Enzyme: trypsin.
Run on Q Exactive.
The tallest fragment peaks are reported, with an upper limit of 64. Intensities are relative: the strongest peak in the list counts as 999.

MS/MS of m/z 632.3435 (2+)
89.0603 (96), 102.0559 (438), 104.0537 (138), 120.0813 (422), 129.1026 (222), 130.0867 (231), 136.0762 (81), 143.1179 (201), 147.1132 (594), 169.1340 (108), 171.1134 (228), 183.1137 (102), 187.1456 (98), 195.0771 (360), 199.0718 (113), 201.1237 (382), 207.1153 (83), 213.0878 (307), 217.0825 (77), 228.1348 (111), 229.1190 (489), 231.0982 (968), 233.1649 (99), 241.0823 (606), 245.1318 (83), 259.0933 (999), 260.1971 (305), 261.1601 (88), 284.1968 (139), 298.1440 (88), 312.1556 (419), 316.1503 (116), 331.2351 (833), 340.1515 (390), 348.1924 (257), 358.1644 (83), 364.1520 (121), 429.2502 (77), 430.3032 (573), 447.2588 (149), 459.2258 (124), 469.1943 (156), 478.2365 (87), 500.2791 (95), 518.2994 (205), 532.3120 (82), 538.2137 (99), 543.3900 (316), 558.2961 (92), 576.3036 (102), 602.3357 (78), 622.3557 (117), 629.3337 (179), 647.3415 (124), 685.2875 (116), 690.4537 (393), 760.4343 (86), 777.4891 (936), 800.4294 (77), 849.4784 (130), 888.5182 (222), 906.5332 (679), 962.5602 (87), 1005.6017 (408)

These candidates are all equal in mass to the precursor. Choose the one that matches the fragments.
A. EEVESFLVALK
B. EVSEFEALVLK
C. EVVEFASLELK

The answer is A.

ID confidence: confident, 99%
Peak annotations: 147.1132 -> y1 | 260.1971 -> y2 | 331.2351 -> y3 | 430.3032 -> y4 | 543.3900 -> y5 | 690.4537 -> y6 | 777.4891 -> y7 | 906.5332 -> y8 | 1005.6017 -> y9 | 259.0933 -> b2 | 358.1644 -> b3 | 129.1026 -> y1-H2O | 130.0867 -> y1-NH3 | 888.5182 -> y8-H2O | 241.0823 -> b2-H2O | 340.1515 -> b3-H2O | 469.1943 -> b4-H2O | 102.0559 -> a1 | 231.0982 -> a2 | 143.1179 -> internal VA-CO | 171.1134 -> internal VA | 199.0718 -> internal ES-H2O | 201.1237 -> internal EV-CO | 217.0825 -> internal ES | 229.1190 -> internal EV | 233.1649 -> internal FL-CO | 261.1601 -> internal FL | 284.1968 -> internal LVA | 316.1503 -> internal VES | 348.1924 -> internal SFL | 364.1520 -> internal ESF | 447.2588 -> internal SFLV | 120.0813 -> immonium F